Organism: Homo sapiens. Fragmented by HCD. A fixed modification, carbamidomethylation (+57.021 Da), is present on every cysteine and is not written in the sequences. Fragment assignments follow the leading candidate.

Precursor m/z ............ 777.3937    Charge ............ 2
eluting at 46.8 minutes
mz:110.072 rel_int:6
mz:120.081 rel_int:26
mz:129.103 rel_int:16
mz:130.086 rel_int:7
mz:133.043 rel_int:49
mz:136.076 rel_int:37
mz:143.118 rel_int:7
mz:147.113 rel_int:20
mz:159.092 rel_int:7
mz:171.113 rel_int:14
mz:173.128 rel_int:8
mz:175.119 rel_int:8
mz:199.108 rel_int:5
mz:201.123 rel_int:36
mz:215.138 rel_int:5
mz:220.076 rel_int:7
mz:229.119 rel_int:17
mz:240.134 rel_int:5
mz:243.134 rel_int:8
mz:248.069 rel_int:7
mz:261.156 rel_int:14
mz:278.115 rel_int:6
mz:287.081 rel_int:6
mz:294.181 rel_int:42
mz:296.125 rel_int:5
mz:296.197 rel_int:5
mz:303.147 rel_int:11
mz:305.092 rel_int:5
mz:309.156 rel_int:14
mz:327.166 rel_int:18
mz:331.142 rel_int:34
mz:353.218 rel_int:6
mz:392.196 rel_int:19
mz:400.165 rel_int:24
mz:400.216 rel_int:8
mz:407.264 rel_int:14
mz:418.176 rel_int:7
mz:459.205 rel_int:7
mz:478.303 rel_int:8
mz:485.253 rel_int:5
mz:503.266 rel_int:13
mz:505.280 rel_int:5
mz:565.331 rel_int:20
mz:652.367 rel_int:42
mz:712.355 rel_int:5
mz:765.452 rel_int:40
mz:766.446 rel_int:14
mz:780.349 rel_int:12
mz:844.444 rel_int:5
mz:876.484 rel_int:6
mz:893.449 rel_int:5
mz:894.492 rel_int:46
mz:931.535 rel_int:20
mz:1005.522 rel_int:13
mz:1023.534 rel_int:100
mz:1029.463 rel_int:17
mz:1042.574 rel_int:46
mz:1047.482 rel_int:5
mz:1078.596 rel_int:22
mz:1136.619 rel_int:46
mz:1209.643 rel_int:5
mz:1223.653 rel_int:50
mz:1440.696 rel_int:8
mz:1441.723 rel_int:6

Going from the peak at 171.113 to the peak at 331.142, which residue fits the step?
The spacing comes out at 160.029. That corresponds to cysteine (C) with carbamidomethylation, residue mass 160.031.

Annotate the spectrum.
147.113: y1 +K | 294.181: y2 +F | 407.264: y3 +I | 478.303: y4 +A | 565.331: y5 +S | 652.367: y6 +S | 765.452: y7 +L | 894.492: y8 +E | 1023.534: y9 +E | 1136.619: y10 +L | 1223.653: y11 +S | 1440.696: y13 +GC | 171.113: b2 +LG | 331.142: b3 +C | 418.176: b4 +S | 129.103: y1-H2O | 130.086: y1-NH3 | 876.484: y8-H2O | 1005.522: y9-H2O | 503.266: y9-H2O 2+ | 400.165: b4-H2O | 143.118: a2 | 303.147: a3 | 173.128: internal SL-CO | 201.123: internal SL | 215.138: internal LE-CO | 220.076: internal CS-CO | 243.134: internal LE | 248.069: internal CS | 287.081: internal GCS-H2O | 305.092: internal GCS | 459.205: internal SLEE | 120.081: immonium F | 133.043: immonium C(cam)

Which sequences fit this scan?
LGCSLEELSSAIFK
Estimated probability: 99%
Alternatives: n/a

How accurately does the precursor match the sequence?
Against the calculated m/z of 777.3976, the error is -5.0 ppm.

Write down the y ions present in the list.
y1, y2, y3, y4, y5, y6, y7, y8, y9, y10, y11 and y13.